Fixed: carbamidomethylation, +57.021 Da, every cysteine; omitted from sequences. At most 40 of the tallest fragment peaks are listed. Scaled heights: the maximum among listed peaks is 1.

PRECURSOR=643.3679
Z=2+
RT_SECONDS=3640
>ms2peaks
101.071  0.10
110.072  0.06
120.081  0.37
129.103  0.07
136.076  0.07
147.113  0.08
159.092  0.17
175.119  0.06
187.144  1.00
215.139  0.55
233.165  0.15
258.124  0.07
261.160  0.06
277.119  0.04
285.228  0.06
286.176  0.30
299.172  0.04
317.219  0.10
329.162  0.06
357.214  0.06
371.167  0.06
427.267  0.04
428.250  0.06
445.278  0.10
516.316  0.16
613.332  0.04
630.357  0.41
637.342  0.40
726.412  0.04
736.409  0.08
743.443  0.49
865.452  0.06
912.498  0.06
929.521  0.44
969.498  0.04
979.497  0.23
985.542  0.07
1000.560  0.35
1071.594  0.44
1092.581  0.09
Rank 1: TLAAWLNAQGLK
How sure: 0.99
Modifications: none
Error: +1.7 ppm
Share of listed intensity explained: 74%
Bond coverage: 9 of 11
Precursor neutral mass: 1284.721 Da
Order taken from the database: T1-L2, G10-L11
Fragment annotation:
m/z 187.14: a2
m/z 215.14: b2
m/z 743.44: y7
m/z 1071.59: y10
m/z 929.52: y8
m/z 630.36: y6
m/z 1000.56: y9
m/z 286.18: b3
m/z 159.09: imm. W
m/z 516.32: y5
m/z 101.07: imm. Q
m/z 445.28: y4
m/z 317.22: y3
m/z 147.11: y1
m/z 129.10: y1-H2O
m/z 258.12: int. AW
m/z 329.16: int. AAW
m/z 357.21: b4
m/z 912.50: y8-NH3
m/z 428.25: y4-NH3
m/z 371.17: int. NAQG
m/z 726.41: y7-NH3
m/z 427.27: y4-H2O
m/z 613.33: y6-NH3
m/z 299.17: int. LNA
Another precursor seems to contribute: IFFEGELINEVPVHER (3+, m/z 643.34): y1 175.12, b2 261.16, y5 637.34, y6 736.41, y7 865.45, y8 979.50, y9 1092.58

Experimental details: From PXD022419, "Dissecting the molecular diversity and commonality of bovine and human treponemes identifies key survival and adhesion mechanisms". Sample details: organism: Treponema phagedenis; material: cell pellet. Digestion enzyme: trypsin. Data acquired on Q Exactive.